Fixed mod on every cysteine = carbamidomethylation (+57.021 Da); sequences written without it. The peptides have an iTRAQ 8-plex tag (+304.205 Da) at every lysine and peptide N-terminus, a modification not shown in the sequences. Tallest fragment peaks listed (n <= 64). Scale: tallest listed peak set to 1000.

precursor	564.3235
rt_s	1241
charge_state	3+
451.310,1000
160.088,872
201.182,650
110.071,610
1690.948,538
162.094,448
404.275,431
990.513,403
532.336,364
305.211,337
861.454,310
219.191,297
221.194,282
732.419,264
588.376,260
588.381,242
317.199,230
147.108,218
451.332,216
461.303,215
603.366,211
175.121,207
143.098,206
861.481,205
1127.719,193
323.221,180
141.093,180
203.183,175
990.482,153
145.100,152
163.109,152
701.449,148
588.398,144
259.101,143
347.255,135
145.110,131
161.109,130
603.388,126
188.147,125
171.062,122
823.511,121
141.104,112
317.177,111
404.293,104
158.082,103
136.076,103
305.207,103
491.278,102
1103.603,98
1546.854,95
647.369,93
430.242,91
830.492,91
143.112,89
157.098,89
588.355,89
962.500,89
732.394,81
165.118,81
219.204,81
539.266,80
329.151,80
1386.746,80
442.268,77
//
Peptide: VGAAEEELHK (confident, 99%)
Molecular formula: C60[13C]14H123N19[15N]2O23; Share of listed intensity explained: 39%; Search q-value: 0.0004; Protein match: Ribosome-binding protein 1 (Rrbp1, Q99PL5); Organism: Mus musculus; Order not fixed by the main ion series: none
Labelled peaks: 451.310 (y1); 110.071 (imm(H)); 1690.948 (precursor); 404.275 (b1); 990.513 (b7); 532.336 (b3); 305.211 (tag ion); 861.454 (b6); 732.419 (b5); 588.376 (y2); 461.303 (b2); 701.449 (y3); 603.388 (b4); 1103.603 (b8); 830.492 (y4); 962.500 (a7)

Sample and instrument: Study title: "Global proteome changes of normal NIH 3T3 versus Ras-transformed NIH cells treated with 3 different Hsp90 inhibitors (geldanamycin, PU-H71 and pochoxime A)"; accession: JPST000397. Sample source (organism): Mus musculus. Sample details: material: cultured fibroblast cells; time: 24 h treatment; medium: DMEM with 10% fetal bovine serum; mixed in run: normal NIH-3T3 and Ras-transformed NIH-3T3 cells treated with vehicle (DMSO), geldanamycin, PU-H71 or pochoxime A. The digest was prepared with trypsin. Acquired on TripleTOF 5600.